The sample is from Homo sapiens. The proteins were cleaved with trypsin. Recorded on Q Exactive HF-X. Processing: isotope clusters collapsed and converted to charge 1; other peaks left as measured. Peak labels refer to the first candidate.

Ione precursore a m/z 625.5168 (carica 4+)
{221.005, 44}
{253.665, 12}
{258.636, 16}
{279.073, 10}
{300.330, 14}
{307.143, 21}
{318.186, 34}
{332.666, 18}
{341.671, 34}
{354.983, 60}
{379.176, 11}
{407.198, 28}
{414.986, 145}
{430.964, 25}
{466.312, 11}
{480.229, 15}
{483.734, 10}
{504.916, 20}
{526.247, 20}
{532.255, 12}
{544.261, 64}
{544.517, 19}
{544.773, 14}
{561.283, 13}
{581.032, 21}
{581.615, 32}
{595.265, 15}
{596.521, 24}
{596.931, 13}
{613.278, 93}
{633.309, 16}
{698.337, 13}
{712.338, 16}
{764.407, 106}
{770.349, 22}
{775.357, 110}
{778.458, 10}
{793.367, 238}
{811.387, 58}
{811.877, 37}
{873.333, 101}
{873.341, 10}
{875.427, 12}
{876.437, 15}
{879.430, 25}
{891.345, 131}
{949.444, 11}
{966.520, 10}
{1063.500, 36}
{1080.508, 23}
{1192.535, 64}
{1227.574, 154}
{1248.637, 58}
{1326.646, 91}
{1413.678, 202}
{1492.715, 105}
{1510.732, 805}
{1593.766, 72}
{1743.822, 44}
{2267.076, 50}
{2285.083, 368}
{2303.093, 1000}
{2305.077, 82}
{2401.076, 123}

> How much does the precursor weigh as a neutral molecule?
Evaluating 4 × (m/z − 1.00728) gives 2498.038 Da.

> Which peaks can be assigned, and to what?
y9 (1227.574), b7-H2O (891.345), y5 (764.407), y12-H3PO4 (1492.715), b5-H3PO4 (613.278), y10 (1326.646), y13-H3PO4 (1593.766), b4 (544.261), b7-H3PO4 (811.387), y8-NH3 (1063.500), y4^2 (318.186), b3 (407.198), y6 (879.430), y8 (1080.508), b5-H3PO4^2 (307.143), b4-H2O (526.247), y14^3 (596.931), y11-H3PO4^2 (698.337), y3^2 (253.665), y7-NH3 (949.444), y7^2 (483.734)

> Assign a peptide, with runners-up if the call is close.
ER(+6)DHS(ph)PTPS(ph)VFNSDEER(+6)YR(+6)
Match confidence: 85%
Alternative assignments: ER(+6)DHS(ph)PT(ph)PSVFNSDEER(+6)YR(+6), probability 15%
The site of the modification is ambiguous.

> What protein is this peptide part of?
Pre-mRNA 3'-end-processing factor FIP1 (FIP1L1, Q6UN15), residues 488 to 506.

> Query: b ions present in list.
b3 and b4.

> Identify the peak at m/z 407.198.
m/z 407.198 is assigned as b3, that is, the first 3 residues (ERD), charge 1+.